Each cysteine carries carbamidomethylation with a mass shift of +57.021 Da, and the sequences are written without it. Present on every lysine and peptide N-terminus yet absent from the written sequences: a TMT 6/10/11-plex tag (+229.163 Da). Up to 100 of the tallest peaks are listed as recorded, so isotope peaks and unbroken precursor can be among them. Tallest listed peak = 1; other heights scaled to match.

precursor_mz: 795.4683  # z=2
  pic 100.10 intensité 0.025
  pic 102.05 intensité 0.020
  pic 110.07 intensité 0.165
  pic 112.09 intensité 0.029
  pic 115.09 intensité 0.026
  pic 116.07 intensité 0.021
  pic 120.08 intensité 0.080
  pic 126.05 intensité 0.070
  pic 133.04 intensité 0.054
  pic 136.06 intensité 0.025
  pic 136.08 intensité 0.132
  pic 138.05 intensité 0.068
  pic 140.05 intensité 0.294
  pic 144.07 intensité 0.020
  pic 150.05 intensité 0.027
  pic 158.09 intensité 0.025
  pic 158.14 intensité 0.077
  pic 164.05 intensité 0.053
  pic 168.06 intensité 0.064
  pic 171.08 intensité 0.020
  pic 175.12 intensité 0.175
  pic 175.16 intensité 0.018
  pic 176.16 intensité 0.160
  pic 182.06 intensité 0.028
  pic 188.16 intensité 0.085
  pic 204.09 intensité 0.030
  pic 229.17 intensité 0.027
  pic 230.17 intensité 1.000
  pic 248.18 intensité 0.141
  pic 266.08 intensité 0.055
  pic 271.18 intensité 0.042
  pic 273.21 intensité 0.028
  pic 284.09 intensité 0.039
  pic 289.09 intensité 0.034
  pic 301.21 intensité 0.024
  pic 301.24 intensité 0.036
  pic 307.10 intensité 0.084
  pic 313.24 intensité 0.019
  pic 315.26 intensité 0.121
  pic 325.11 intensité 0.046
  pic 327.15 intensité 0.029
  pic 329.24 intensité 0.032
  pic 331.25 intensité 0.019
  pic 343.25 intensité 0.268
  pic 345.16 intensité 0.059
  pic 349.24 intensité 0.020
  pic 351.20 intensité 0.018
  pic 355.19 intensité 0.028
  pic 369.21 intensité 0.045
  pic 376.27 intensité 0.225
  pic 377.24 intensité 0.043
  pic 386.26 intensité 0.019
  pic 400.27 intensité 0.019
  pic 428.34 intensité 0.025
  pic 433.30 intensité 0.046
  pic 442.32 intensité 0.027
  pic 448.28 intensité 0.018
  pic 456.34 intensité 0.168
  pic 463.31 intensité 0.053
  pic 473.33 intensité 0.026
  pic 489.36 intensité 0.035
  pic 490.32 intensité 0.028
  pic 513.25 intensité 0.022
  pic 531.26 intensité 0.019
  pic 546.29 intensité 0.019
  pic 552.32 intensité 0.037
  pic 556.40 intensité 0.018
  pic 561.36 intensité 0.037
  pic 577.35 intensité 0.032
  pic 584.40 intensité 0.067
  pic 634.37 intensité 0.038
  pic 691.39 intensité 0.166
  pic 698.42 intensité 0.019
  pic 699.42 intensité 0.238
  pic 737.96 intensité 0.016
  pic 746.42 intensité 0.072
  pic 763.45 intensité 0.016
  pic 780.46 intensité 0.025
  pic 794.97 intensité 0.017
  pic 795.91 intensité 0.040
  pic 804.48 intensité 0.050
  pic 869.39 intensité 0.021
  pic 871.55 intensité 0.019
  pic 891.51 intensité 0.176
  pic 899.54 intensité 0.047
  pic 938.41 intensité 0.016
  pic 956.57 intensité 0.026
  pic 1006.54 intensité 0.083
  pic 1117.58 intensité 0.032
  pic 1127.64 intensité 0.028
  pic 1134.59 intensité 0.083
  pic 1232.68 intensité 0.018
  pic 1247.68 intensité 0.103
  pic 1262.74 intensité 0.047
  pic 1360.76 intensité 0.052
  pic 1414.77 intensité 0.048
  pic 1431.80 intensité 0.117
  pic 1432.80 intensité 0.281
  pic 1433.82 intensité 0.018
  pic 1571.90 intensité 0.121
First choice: LLQDSLGGNSK [99%]
Mods: only the fixed ones | Formula: C63[13C]8H122N16[15N]2O22 | Cleavages seen: 9 of 10 | Measured neutral mass: 1588.922 Da | Order taken from the database: G8-N9
Peak assignments:
y1	376.27
y2	463.31
y4	634.37
y5	691.39
y6	804.48
y7	891.51
y8	1006.54
y9	1134.59
y10	1247.68
b1	343.25
b2	456.34
b3	584.40
b4	699.42
b6	899.54
b7	956.57
a1	315.26
a2	428.34
a3	556.40
intact tag	230.17

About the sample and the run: The analysed material came from Nematostella vectensis. Recorded for this sample: material: decellularized mesoglea (extracellular matrix). Proteins were subjected to digestion with trypsin. The measurements were made on Q Exactive.